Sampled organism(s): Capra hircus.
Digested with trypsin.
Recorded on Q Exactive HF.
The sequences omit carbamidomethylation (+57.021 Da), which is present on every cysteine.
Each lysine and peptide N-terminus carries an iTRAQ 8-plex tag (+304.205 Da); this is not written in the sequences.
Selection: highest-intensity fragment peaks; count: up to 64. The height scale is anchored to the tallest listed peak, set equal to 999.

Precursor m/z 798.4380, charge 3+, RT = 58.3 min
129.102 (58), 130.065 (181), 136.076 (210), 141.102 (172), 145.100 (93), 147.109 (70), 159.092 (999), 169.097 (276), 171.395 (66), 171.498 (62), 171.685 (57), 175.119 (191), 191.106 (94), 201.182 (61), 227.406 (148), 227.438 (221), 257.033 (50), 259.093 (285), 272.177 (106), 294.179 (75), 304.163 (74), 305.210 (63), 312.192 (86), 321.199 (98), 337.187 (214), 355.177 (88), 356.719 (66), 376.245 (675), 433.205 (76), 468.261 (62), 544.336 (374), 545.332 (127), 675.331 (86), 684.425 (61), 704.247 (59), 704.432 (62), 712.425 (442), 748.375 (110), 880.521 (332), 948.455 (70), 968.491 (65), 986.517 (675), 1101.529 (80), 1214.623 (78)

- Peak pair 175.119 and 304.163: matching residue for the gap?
  The gap equals 129.044 and corresponds to glutamate (E), which has a residue mass of 129.043.

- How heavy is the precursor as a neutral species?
  First m/z − 1.00728, then × 3: 2392.292 Da.

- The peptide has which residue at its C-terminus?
  R = arginine.

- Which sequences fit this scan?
  - APAPAPAWLLDPTLLEEER	confident

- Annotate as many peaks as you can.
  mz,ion
159.092,imm. W
376.245,b1
986.517,y8
712.425,b5
544.336,b3
880.521,b7
259.093,int. EE
169.097,int. PA
337.187,int. PAPA
175.119,y1
141.102,int. PA-CO
355.177,int. PAW
312.192,int. PTL
675.331,y5
1101.529,y9
1214.623,y10
433.205,y3
294.179,int. PTL-H2O
304.163,y2
968.491,y8-H2O
468.261,int. PAWL

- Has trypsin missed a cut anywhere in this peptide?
  No.

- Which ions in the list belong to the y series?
  y1, y2, y3, y5, y8, y9 and y10.